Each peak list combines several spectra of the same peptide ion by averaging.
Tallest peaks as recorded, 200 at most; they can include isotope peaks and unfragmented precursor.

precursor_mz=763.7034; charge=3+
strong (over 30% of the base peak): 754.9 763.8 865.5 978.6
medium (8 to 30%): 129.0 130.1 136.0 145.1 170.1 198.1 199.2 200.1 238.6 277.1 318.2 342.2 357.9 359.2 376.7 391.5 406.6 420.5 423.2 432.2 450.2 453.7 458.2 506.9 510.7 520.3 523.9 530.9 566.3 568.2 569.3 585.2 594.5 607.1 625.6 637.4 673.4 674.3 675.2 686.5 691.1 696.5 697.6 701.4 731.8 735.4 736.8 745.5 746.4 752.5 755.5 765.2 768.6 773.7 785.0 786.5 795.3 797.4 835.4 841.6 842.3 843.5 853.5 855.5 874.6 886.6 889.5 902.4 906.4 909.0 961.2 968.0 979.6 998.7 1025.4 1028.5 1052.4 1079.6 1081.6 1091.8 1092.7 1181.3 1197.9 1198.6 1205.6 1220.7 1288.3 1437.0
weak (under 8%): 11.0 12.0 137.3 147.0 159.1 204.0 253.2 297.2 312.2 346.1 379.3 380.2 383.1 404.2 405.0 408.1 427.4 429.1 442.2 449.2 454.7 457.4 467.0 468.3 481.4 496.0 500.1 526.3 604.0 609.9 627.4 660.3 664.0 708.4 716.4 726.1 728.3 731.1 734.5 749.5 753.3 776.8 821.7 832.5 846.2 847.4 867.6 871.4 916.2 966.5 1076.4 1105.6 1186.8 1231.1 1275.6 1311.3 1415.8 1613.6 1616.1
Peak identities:
637.4 → y5
752.5 → y6 +D
865.5 → y7 +L
978.6 → y8 +L
1091.8 → y9 +L
1220.7 → y10 +E
785.0 → y13²⁺ +NAY
450.2 → b4
835.4 → b8
906.4 → b9 +A
1198.6 → b11 +YE
735.4 → y6-NH3
136.0 → imm Y
753.3 → y6 isotope
979.6 → y8 isotope
Rank 1: SQSM(ox)VDGNAYELLLDLFETK
Conf.: 0.99
Mods: oxidation on M4 | Formula: C100H157N23O36S | Calculated monoisotopic mass: 2288.0882 Da | From protein: Magnesium transport protein CorA (corA, P0ABI4)

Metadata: organism=Escherichia coli. Fragmented by HCD. Fragment masses are of low resolution, good to about 0.5 m/z.